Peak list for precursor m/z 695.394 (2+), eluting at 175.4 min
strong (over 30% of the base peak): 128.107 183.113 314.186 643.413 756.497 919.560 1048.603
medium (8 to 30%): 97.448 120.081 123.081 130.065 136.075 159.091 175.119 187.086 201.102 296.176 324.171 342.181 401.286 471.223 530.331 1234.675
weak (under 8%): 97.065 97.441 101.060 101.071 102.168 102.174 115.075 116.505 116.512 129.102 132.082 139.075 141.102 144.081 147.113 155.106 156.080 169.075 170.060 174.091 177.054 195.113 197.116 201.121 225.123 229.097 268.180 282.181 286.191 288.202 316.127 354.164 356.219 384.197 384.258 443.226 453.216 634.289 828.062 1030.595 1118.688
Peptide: [+42.0106]-LWEYLLELLR (80%)
Fragment annotation: 128.107 -> a1+ | 136.075 -> Imm-Y | 159.091 -> Imm-W | 175.119 -> y1+ | 288.202 -> y2+ | 314.186 -> a2+ | 316.127 -> internal WE | 324.171 -> b2-H2O+ | 342.181 -> b2+ | 356.219 -> internal LLE | 384.258 -> y3-NH3+ | 401.286 -> y3+ | 443.226 -> a3+ | 453.216 -> b3-H2O+ | 471.223 -> b3+ | 530.331 -> y4+ | 634.289 -> b4+ | 643.413 -> y5+ | 756.497 -> y6+ | 919.560 -> y7+ | 1030.595 -> y8-H2O+ | 1048.603 -> y8+ | 1234.675 -> y9+

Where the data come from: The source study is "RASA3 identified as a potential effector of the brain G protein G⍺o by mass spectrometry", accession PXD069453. Sample source (organism): Mus musculus. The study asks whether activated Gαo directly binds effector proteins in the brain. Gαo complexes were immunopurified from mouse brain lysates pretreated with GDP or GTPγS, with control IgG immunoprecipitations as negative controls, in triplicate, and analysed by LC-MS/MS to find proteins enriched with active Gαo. Experimental condition: material: whole brain lysate immunoprecipitate; treatment: anti-Gαo IP, GTPγS; dose: 100 µM nucleotide; extract: gel plug in-gel tryptic digest. The proteins underwent trypsin digestion. Fragmentation was carried out by HCD, with Q Exactive Plus as the instrument.